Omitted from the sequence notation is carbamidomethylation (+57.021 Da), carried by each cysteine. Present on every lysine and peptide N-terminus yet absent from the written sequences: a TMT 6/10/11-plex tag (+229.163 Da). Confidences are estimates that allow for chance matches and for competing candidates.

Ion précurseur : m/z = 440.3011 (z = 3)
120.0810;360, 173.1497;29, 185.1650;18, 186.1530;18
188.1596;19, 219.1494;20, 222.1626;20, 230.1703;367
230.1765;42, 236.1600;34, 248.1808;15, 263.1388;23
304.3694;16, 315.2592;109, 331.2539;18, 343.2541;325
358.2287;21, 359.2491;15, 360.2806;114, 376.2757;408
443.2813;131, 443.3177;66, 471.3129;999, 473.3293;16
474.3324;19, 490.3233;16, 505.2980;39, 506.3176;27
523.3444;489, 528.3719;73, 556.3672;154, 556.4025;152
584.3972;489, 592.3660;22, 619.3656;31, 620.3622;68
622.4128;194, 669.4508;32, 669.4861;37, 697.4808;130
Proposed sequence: IQLLVFK (99%)
Mods: only the fixed ones | Monoisotopic mass: 1317.8790 Da | Error: +1.9 ppm | Explained intensity: 81% | Bonds covered: 6 of 6 | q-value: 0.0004 | Protein: Eukaryotic translation initiation factor 3 subunit L (EIF3L, Q9Y262) | Protein positions: 488-494 | Organism: Homo sapiens | Order not fixed by the main ion series: none
Explained peaks: 120.0810: immonium F, 230.1703: whole tag, 315.2592: a1, 343.2541: b1, 359.2491: y1-NH3, 376.2757: y1, 443.3177: a2, 471.3129: b2, 506.3176: y2-NH3, 523.3444: y2, 556.4025: a3, 584.3972: b3, 622.4128: y3, 669.4861: a4, 697.4808: b4

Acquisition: The sample originates from Homo sapiens. Recorded for this sample: run type: fraction series; material: cells; fraction: 8. Proteins were subjected to digestion with trypsin. The measurements used Q Exactive HF as the mass spectrometer and HCD for fragmentation.